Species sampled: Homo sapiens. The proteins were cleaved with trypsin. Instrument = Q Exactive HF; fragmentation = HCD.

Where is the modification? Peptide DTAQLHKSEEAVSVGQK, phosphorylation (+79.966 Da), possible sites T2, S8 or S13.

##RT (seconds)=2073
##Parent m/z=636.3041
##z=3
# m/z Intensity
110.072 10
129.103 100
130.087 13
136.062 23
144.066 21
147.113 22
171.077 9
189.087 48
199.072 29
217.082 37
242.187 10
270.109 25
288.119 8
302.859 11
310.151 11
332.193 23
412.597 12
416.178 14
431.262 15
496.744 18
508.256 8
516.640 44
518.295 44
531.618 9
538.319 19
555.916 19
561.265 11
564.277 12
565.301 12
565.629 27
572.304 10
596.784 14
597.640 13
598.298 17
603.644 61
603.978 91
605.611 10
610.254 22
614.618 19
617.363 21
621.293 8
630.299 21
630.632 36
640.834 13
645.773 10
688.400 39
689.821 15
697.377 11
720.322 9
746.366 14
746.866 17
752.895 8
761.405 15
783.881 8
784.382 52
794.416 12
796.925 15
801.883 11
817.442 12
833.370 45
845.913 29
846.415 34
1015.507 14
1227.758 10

S8 accounts for y5+ at 518.295, b10++ at 610.254 and y7+ at 688.400, which S13 cannot do. Localization to S8 is in line with b2+ at 217.082, y13++ at 746.366 and y15++ at 845.913; localization to T2 is not. Site: S8. Peptide: DTAQLHKS(ph)EEAVSVGQK.

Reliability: 0.99
Fragment matches:
imm(H): 110.07
y1-H2O+: 129.10
y1-NH3+: 130.09
y1+: 147.11
a2+: 189.09
b2-H2O+: 199.07
b2+: 217.08
b3-H2O+: 270.11
b3+: 288.12
y3+: 332.19
b4+: 416.18
y4+: 431.26
b9-H3PO4++: 496.74
y10-H3PO4++: 508.26
y5+: 518.30
b10-H3PO4++: 561.27
y15+++: 564.28
y11-H3PO4++: 572.30
b11-H3PO4++: 596.78
precursor-H3PO4+++: 603.64
precursor-H3PO4+++ isotope: 603.98
b10++: 610.25
y6+: 617.36
y11++: 621.29
precursor-H2O+++: 630.30
precursor-NH3+++: 630.63
y12-H3PO4++: 640.83
b11++: 645.77
y7+: 688.40
y12++: 689.82
y13-H3PO4++: 697.38
y13++: 746.37
y13++ isotope: 746.87
y14-H3PO4++: 761.41
b7+: 794.42
y15-H3PO4++: 796.93
y14-NH3++: 801.88
y8+: 817.44
y15++: 845.91
y15++ isotope: 846.42
y10-H3PO4+: 1015.51